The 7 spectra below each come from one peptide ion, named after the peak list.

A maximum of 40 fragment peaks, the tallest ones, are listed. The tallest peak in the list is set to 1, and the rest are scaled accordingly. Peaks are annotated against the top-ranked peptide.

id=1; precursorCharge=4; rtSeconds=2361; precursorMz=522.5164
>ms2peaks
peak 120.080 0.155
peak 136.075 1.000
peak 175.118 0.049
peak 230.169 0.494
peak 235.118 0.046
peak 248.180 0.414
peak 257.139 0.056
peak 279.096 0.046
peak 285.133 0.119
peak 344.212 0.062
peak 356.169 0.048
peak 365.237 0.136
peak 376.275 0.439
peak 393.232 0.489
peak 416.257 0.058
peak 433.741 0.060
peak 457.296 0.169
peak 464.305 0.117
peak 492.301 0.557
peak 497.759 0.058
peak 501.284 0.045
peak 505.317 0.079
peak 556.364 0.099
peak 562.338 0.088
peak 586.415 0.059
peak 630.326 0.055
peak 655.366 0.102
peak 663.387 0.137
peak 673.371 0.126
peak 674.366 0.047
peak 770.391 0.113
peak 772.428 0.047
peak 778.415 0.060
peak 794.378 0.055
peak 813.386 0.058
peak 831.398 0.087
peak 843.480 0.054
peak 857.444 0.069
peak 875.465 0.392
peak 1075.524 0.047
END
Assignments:
y1+ +K[+229.1629] 376.275
y2+ +E 505.317
y3+ +G 562.338
y4+ +T 663.387
y5+ +D 778.415
y6+ +P 875.465
b1+ +[+229.1629]-Y 393.232
b2+ +V 492.301
b3+ +Y 655.366
b4+ +D 770.391
b7+ +SAF 1075.524
y7-H2O++ 497.759
a1+ 365.237
a2+ 464.305
int HP 235.118
int FH-CO 257.139
int YD 279.096
int FH 285.133
int AFH 356.169
imm F 120.080
imm Y 136.075
intact tag 230.169
Best hit: [+229.1629]-YVYDSAFHPDTGEK[+229.1629]
Estimated probability: 0.99
Next best: none
Molecular formula: C90[13C]8H141N19[15N]2O29
Mass error: -2.3 ppm
Species: Homo sapiens

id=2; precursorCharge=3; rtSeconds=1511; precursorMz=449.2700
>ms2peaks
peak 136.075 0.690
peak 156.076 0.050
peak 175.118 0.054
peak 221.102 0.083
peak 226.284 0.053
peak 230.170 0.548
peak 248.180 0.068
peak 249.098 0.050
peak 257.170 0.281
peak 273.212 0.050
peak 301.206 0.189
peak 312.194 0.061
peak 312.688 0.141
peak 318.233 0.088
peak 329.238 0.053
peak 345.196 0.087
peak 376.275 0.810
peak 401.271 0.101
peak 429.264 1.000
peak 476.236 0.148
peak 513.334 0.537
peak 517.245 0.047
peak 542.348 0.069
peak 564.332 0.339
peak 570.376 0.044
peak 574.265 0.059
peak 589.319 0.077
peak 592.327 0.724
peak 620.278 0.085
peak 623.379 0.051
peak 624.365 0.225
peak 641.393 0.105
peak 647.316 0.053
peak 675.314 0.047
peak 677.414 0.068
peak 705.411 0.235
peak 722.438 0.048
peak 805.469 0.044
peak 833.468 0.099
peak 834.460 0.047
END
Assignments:
y1+ +K[+229.1629] 376.275
y2+ +H 513.334
y2++ 257.170
y3+ +Q 641.393
b1+ +[+229.1629]-A 301.206
b2+ +Q 429.264
b3+ +Y 592.327
b4+ +L 705.411
b5+ +Q 833.468
y3-H2O+ 623.379
y3-NH3+ 624.365
y3-NH3++ 312.688
a1+ 273.212
a2+ 401.271
a3+ 564.332
a4+ 677.414
a5+ 805.469
imm Y 136.075
intact tag 230.170
Best hit: [+229.1629]-AQYLQHK[+229.1629]
Estimated probability: 0.99
Next best: none
Molecular formula: C56[13C]8H102N14[15N]2O15
Mass error: -2.8 ppm
Species: Homo sapiens

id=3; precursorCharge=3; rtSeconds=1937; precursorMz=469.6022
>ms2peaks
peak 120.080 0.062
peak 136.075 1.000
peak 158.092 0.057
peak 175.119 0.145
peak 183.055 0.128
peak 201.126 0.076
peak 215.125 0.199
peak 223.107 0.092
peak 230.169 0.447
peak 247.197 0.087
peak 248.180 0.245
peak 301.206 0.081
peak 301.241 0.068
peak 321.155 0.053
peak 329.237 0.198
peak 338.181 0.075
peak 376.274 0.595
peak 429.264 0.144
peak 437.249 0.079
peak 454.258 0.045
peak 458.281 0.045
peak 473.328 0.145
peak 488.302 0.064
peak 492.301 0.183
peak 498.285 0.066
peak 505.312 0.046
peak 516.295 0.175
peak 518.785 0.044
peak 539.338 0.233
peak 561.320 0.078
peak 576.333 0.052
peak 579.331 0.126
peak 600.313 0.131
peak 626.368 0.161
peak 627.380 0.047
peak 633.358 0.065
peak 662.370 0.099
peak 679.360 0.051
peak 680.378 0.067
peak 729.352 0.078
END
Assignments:
y1+ +K[+229.1629] 376.274
y2+ +Y 539.338
y3+ +S 626.368
b1+ +[+229.1629]-V 329.237
b2+ +Y 492.301
b3+ +S 579.331
b4+ +T 680.378
b3-H2O+ 561.320
b4-H2O+ 662.370
a1+ 301.241
imm Y 136.075
intact tag 230.169
Best hit: [+229.1629]-VYSTTSYK[+229.1629]
Estimated probability: 0.99
Next best: none
Molecular formula: C59[13C]8H105N11[15N]2O19
Mass error: -0.8 ppm
Species: Homo sapiens

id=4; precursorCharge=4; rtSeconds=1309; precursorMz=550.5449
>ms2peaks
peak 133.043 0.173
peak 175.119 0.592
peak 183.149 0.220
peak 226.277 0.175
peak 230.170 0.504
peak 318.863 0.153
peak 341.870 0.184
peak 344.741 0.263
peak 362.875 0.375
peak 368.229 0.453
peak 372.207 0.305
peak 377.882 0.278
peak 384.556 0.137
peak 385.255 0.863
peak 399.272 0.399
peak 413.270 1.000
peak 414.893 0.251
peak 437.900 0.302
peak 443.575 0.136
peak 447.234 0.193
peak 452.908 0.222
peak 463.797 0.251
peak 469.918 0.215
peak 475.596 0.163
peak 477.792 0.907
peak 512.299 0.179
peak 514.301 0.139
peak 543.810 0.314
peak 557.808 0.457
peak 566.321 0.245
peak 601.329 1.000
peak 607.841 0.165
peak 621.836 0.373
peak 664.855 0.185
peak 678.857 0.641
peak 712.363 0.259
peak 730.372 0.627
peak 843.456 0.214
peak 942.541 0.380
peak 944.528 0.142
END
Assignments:
y1+ +R 175.119
y3+ +PI 385.255
y4+ +E 514.301
y5+ +S 601.329
y6+ +E 730.372
y7+ +L 843.456
b2++ +[+229.1629]-TK[+229.1629] 344.741
b3++ +H 413.270
b4++ +E 477.792
b4+++ 318.863
b5++ +C[+57.0215] 557.808
b5+++ 372.207
b6++ +Q 621.836
b6+++ 414.893
b7++ +N 678.857
b7+++ 452.908
y3-NH3+ 368.229
y6-H2O+ 712.363
imm C(cam) 133.043
intact tag 230.170
Best hit: [+229.1629]-TK[+229.1629]HEC[+57.0215]QNLESEPIR
Estimated probability: 0.99
Next best: none
Molecular formula: C87[13C]8H157N25[15N]2O30S
Mass error: -0.7 ppm
Species: Homo sapiens

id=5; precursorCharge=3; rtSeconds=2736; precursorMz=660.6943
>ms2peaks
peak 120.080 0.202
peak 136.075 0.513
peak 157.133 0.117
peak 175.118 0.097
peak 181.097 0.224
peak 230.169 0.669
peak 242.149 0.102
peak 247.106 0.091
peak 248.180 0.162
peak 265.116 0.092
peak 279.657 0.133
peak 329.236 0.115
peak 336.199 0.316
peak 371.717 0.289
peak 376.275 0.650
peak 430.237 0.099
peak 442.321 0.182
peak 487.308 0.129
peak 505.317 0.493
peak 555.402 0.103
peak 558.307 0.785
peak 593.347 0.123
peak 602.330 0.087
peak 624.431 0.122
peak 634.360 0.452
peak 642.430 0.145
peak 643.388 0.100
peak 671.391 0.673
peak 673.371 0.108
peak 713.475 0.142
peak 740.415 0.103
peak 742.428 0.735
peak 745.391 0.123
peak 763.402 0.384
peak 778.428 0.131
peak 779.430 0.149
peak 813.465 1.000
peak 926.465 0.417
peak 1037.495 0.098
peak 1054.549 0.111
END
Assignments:
y1+ +K[+229.1629] 376.275
y2+ +E 505.317
y3+ +E 634.360
y4+ +E 763.402
y5+ +Y 926.465
b3+ +[+229.1629]-EAQ 558.307
b4+ +L 671.391
b5+ +A 742.428
b6+ +A 813.465
y2-H2O+ 487.308
y4-H2O+ 745.391
y6-NH3+ 1037.495
int QL 242.149
imm Y 136.075
intact tag 230.169
Best hit: [+229.1629]-EAQLAALQYEEEK[+229.1629]
Estimated probability: 0.99
Next best: none
Molecular formula: C82[13C]8H144N18[15N]2O29
Mass error: -0.3 ppm
Species: Homo sapiens

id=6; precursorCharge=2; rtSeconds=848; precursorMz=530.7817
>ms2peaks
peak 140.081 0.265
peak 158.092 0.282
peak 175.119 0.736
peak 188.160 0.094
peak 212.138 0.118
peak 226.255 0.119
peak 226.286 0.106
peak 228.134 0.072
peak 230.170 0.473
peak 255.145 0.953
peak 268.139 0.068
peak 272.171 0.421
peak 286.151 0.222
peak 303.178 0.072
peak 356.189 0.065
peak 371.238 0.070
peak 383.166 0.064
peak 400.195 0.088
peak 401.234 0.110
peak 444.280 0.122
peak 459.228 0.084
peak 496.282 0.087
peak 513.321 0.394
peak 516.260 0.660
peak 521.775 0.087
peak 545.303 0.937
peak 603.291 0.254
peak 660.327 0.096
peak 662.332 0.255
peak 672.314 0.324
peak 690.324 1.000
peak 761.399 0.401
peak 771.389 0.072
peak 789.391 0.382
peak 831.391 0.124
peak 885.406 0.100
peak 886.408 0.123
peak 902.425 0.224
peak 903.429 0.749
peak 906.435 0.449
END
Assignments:
y1+ +R 175.119
y2+ +P 272.171
y3+ +V 371.238
y5+ +SS 545.303
y6+ +D 660.327
b2+ +[+229.1629]-GN 401.234
b3+ +D 516.260
b4+ +S 603.291
b5+ +S 690.324
b6+ +V 789.391
y1-NH3+ 158.092
y2-NH3+ 255.145
b5-H2O+ 672.314
a5+ 662.332
a6+ 761.399
precursor-H2O++ 521.775
intact tag 230.170
Best hit: [+229.1629]-GNDSSVPR
Estimated probability: 0.99
Next best: none
Molecular formula: C40[13C]4H74N13[15N]O16
Mass error: -2.2 ppm
Species: Homo sapiens

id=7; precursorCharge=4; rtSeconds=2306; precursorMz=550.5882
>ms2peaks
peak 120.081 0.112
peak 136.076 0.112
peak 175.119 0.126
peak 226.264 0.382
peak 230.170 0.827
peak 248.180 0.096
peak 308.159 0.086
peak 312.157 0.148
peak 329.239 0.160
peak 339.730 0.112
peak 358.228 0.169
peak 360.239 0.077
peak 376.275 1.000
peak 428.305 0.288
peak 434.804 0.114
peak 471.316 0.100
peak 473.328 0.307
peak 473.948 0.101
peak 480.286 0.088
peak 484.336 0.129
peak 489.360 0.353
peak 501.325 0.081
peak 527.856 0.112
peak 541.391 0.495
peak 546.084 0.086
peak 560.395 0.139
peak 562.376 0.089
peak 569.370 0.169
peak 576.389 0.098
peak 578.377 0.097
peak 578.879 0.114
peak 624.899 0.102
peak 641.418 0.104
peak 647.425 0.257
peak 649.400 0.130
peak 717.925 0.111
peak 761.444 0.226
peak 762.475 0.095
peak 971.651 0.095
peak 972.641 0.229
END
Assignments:
y1+ +K[+229.1629] 376.275
y3+ +SV 562.376
y4+ +S 649.400
y7++ +K[+229.1629]EL 624.899
y9++ +AD 717.925
y10++ +S 761.444
b1+ +[+229.1629]-V 329.239
b2+ +V 428.305
b3+ +L 541.391
b4++ +H 339.730
precursor-H2O++++ 546.084
intact tag 230.170
Best hit: [+229.1629]-VVLHSADK[+229.1629]ELSSVK[+229.1629]
Estimated probability: 0.99
Next best: none
Molecular formula: C90[13C]12H174N21[15N]3O28
Mass error: -0.3 ppm
Species: Homo sapiens

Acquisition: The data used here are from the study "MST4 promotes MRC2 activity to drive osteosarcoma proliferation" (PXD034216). Sample source (organism): Homo sapiens. The peptides come from proteins digested with trypsin. Instrument = Orbitrap Fusion; fragmentation = HCD.